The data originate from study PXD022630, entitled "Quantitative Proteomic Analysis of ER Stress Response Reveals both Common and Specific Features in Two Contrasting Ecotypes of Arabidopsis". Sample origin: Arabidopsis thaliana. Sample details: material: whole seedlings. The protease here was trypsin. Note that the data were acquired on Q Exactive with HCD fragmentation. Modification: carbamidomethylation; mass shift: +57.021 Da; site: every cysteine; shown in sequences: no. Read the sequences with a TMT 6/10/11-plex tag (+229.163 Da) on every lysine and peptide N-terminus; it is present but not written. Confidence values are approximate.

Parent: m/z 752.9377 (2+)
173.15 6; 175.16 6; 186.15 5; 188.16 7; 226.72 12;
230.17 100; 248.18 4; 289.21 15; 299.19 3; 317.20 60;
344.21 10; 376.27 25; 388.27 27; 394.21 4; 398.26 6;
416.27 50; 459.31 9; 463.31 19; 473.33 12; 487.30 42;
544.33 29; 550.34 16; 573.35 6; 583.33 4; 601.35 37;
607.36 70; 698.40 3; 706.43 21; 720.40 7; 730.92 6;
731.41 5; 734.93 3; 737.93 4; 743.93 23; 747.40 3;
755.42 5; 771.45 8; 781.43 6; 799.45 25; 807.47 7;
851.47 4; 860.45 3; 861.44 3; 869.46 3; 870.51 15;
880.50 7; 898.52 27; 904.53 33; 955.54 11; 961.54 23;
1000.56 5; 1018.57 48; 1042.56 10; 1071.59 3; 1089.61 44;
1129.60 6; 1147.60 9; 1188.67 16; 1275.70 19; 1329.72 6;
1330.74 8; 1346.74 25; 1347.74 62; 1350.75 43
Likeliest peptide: SVAGGPTVGSSK - 99%
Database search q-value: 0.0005 | Residues whose order the peaks leave open: none
What each peak is:
173.15 6 <unassigned>; 175.16 6 <unassigned>; 186.15 5 <unassigned>; 188.16 7 <unassigned>; 226.72 12 <unassigned>;
230.17 100 <whole tag>; 248.18 4 <unassigned>; 289.21 15 <a1>; 299.19 3 <unassigned>; 317.20 60 <b1>;
344.21 10 <unassigned>; 376.27 25 <y1>; 388.27 27 <a2>; 394.21 4 <unassigned>; 398.26 6 <b2-H2O>;
416.27 50 <b2>; 459.31 9 <a3>; 463.31 19 <y2>; 473.33 12 <unassigned>; 487.30 42 <b3>;
544.33 29 <b4>; 550.34 16 <y3>; 573.35 6 <a5>; 583.33 4 <b5-H2O>; 601.35 37 <b5>;
607.36 70 <y4>; 698.40 3 <b6>; 706.43 21 <y5>; 720.40 7 <unassigned>; 730.92 6 <unassigned>;
731.41 5 <unassigned>; 734.93 3 <unassigned>; 737.93 4 <unassigned>; 743.93 23 <p-H2O^2>; 747.40 3 <unassigned>;
755.42 5 <unassigned>; 771.45 8 <a7>; 781.43 6 <b7-H2O>; 799.45 25 <b7>; 807.47 7 <y6>;
851.47 4 <unassigned>; 860.45 3 <unassigned>; 861.44 3 <unassigned>; 869.46 3 <unassigned>; 870.51 15 <a8>;
880.50 7 <b8-H2O>; 898.52 27 <b8>; 904.53 33 <y7>; 955.54 11 <b9>; 961.54 23 <y8>;
1000.56 5 <y9-H2O>; 1018.57 48 <y9>; 1042.56 10 <b10>; 1071.59 3 <y10-H2O>; 1089.61 44 <y10>;
1129.60 6 <b11>; 1147.60 9 <unassigned>; 1188.67 16 <y11>; 1275.70 19 <unassigned>; 1329.72 6 <unassigned>;
1330.74 8 <unassigned>; 1346.74 25 <unassigned>; 1347.74 62 <unassigned>; 1350.75 43 <unassigned>